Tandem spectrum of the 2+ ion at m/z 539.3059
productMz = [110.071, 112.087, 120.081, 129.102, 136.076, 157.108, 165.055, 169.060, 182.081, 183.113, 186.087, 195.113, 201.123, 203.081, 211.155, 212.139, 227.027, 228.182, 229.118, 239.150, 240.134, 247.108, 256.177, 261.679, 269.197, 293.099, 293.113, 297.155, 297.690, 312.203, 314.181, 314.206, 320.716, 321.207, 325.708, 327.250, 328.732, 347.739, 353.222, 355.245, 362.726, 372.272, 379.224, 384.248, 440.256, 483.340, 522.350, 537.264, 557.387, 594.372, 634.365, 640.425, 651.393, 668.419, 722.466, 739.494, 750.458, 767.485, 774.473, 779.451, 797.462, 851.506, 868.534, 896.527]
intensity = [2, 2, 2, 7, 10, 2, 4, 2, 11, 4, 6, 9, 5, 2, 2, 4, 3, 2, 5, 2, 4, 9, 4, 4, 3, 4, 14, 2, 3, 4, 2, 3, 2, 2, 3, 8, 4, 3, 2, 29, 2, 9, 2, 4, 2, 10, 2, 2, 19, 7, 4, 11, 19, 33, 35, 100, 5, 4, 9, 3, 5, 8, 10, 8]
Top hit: RVVKGQVEY
Certainty: almost certain
Elemental formula: C48H80N14O14; Monoisotopic mass: 1076.5978 Da; Precursor error: -0.6 ppm; Protein: Chromobox protein homolog 5 (CBX5, P45973); Position in protein: 29-37; Measured neutral mass: 1076.597 Da
Labelled peaks:
112.087	immonium R-17
136.076	immonium Y
182.081	y1
228.182	a2
239.150	b2-17
256.177	b2
261.679	b5-18^2
293.113	y2-18
314.181	int KGQ
325.708	b6-18^2
327.250	a3
355.245	b3
384.248	b7^2
440.256	b8-17^2
483.340	b4
522.350	b5-18
640.425	a6
651.393	b6-17
668.419	b6
739.494	a7
750.458	b7-17
767.485	b7
868.534	a8
896.527	b8

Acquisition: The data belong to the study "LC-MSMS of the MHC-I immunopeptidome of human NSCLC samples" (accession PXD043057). Source species: Homo sapiens. Sample conditions: material: lung tumor tissue; clinical group: non-small cell lung carcinoma; extract: MHC class I immunoprecipitation (W6/32), eluted peptides. No protease was used to prepare these peptides. Mass spectrometer: orbitrap.